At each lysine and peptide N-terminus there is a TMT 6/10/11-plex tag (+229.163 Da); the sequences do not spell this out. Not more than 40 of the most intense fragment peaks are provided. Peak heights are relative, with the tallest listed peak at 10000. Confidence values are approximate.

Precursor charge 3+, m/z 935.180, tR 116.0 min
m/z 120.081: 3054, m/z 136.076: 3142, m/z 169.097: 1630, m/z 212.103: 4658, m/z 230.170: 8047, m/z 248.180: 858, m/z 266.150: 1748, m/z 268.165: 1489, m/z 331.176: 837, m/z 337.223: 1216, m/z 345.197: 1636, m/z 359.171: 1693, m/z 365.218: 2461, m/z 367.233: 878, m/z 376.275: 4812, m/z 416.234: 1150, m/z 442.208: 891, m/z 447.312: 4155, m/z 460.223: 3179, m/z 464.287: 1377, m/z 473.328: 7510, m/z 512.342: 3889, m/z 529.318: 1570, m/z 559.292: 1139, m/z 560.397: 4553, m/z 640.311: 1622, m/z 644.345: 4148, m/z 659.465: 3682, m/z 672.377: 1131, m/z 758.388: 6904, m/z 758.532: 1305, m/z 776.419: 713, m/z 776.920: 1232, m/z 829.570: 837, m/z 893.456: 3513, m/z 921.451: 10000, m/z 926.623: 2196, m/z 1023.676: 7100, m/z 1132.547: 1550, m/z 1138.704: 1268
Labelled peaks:
y(1) 376.275
y(2) 447.312
y(3) 560.397
y(4) 659.465
y(5) 758.532
y(6) 829.570
y(7) 926.623
y(8) 1023.676
y(8) 2+ 512.342
y(9) 1138.704
b(1) 345.197
b(2) 416.234
b(3) 529.318
b(4) 644.345
b(5) 758.388
b(6) 921.451
b(8) 1132.547
a(6) 893.456
int PA 169.097
int PN 212.103
int PPA 266.150
int PAV 268.165
int PNF 359.171
int PPAV 365.218
int PAVV 367.233
int PPAVV 464.287
immonium F 120.081
immonium Y 136.076
cleaved tag 230.170
Hits:
1. DALDNYPNFTSVVDPPAVVLAK, probability 0.99
PTMs: only the fixed ones
Monoisotopic mass: 2802.5209 Da
Intensity explained: 82%
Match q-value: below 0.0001
Protein match: Nebulin (NEB, F6U1P4)

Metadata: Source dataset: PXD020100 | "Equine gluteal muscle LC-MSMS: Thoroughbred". The sample derives from Equus caballus. Sample conditions: strain: Thoroughbred; material: gluteus medius muscle; mixed groups: 5 RER-susceptible and 5 control horses in one TMT11 multiplex. Digestion was done with trypsin. Instrument used: Q Exactive HF.